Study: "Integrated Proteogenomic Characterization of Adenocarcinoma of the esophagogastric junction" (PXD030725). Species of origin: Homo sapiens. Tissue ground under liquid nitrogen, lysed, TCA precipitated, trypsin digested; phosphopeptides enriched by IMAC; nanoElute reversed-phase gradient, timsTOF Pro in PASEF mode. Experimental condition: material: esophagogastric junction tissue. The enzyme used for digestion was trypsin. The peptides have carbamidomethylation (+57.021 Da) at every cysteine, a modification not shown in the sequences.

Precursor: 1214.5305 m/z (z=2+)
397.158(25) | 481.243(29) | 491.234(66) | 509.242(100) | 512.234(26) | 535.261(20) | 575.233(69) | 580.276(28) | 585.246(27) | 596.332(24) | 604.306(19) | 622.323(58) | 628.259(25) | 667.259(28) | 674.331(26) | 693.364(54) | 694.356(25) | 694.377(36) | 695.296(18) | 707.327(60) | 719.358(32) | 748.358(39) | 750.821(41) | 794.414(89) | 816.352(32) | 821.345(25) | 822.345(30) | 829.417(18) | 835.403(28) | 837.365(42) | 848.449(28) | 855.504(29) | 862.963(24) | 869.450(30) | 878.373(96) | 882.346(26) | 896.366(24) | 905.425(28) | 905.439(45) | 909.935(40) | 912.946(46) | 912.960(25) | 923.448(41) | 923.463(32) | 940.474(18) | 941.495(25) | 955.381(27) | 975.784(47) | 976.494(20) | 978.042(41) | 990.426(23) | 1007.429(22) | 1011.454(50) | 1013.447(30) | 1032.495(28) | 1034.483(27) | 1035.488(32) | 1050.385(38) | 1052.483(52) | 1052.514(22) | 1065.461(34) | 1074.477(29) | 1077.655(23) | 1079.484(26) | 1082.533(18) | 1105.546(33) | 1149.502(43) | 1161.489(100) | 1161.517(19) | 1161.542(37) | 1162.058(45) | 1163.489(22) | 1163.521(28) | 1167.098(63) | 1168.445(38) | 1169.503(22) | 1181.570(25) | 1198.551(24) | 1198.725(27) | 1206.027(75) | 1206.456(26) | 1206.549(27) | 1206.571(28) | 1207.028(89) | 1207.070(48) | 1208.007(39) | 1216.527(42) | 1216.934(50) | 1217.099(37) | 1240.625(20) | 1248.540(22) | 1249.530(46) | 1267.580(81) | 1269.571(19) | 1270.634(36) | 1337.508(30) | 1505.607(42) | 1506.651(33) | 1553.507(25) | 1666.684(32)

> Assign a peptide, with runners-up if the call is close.
TYMLLATEEQSPGEGDGNCVTR
Confidence: near certain, 99%

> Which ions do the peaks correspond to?
- 481.243: a4+
- 491.234: b4-H2O+
- 509.242: b4+
- 535.261: y4+
- 604.306: b5-H2O+
- 622.323: b5+
- 693.364: b6+
- 794.414: b7+
- 821.345: y7+
- 878.373: y8+
- 905.439: b8-H2O+
- 923.448: b8+
- 1007.429: y9+
- 1034.483: b9-H2O+
- 1035.488: b9-H2O+ 13C
- 1052.483: b9+
- 1161.489: y11+
- 1163.521: b10-NH3+
- 1206.027: precursor-NH3++
- 1248.540: y12+
- 1267.580: b11+
- 1505.607: y14+

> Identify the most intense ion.
Identity of m/z 509.242: b4+ - the first 4 residues (TYML), charge 1+.

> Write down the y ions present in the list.
y4, y7, y8, y9, y11, y12 and y14.

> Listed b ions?
b4, b5, b6, b7, b8, b9 and b11.